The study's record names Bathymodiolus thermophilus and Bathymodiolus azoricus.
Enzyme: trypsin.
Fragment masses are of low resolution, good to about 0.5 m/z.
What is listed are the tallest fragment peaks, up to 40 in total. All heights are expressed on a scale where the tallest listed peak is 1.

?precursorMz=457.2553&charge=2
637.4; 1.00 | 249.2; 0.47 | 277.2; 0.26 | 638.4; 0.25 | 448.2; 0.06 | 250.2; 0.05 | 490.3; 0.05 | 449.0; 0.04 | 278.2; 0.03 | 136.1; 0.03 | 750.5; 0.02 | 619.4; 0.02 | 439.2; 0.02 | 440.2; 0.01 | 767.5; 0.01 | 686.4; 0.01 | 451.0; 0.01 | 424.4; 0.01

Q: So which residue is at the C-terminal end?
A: Lysine, symbol K.

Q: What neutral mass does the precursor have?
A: Multiplying (m/z − 1.00728) by 2 gives a neutral mass of 912.496 Da.

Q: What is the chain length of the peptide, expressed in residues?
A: 7 residues in total.

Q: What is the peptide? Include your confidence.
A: YIFTIEK
Probability: 99%
Other contenders: -

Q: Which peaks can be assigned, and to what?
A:
y(4): 490.3
y(5): 637.4
y(6): 750.5
b(2): 277.2
b(3): 424.4
b(6): 767.5
y(5)-18: 619.4
a(2): 249.2
prec-18^2: 448.2

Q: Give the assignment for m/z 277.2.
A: The m/z 277.2 peak is b(2), meaning the first 2 residues (YI), charge 1+.

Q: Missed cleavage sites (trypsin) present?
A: None present.

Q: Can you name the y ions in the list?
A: y4, y5 and y6.